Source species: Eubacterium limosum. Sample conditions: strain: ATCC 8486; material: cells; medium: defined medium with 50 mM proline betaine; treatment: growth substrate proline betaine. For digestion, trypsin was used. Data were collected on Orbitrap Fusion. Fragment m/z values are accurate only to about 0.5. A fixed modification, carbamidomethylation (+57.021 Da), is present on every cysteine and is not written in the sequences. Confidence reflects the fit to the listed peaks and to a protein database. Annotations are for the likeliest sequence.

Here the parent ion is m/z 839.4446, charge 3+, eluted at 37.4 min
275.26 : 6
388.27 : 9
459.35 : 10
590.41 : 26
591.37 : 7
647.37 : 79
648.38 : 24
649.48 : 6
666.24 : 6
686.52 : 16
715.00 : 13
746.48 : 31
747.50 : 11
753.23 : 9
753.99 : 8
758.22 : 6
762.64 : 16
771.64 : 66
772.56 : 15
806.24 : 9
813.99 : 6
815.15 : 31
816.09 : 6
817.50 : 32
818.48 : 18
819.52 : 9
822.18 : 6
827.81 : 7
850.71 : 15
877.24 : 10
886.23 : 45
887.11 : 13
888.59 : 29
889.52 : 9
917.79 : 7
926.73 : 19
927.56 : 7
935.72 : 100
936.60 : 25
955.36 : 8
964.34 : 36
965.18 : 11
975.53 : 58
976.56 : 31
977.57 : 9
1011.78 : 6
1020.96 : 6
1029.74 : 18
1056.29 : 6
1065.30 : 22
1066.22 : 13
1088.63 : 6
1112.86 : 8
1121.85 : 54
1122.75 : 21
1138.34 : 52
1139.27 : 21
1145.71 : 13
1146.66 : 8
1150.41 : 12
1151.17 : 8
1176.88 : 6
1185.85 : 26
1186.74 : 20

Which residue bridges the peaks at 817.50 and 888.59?
A residue mass of 71.04, that of alanine (A), matches the observed gap of 71.09.

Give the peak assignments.
y3 at 275.26, y4 at 388.27, y5 at 459.35, y6 at 590.41, y6 M+1 at 591.37, y7 at 647.37, y7 M+1 at 648.38, y15^2 at 666.24, b14^2 at 686.52, b15^2 at 715.00, y8 at 746.48, y8 M+1 at 747.50, b16-H2O^2 at 762.64, b16^2 at 771.64, b17^2 at 815.15, y9 at 817.50, y9 M+1 at 818.48, b18^2 at 850.71, b19-H2O^2 at 877.24, b19^2 at 886.23, y10 at 888.59, y10 M+1 at 889.52, b20-H2O^2 at 926.73, b20^2 at 935.72, b21^2 at 964.34, y11 at 975.53, y11 M+1 at 976.56, y22^2 at 1011.78, b22^2 at 1029.74, b23-H2O^2 at 1056.29, b23^2 at 1065.30, y12 at 1088.63, b24-H2O^2 at 1112.86, b24^2 at 1121.85, y25^2 at 1138.34, y13 at 1145.71, y13 M+1 at 1146.66, b25^2 at 1150.41, b26-H2O^2 at 1176.88, b26^2 or y26-H2O^2 at 1185.85

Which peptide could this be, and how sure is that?
1. KIPGVDMSTGSLGQGISAAVGMALGAK | 0.99

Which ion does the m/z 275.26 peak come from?
The ion observed at m/z 275.26 is y3. It represents the last 3 residues (GAK), charge 1+.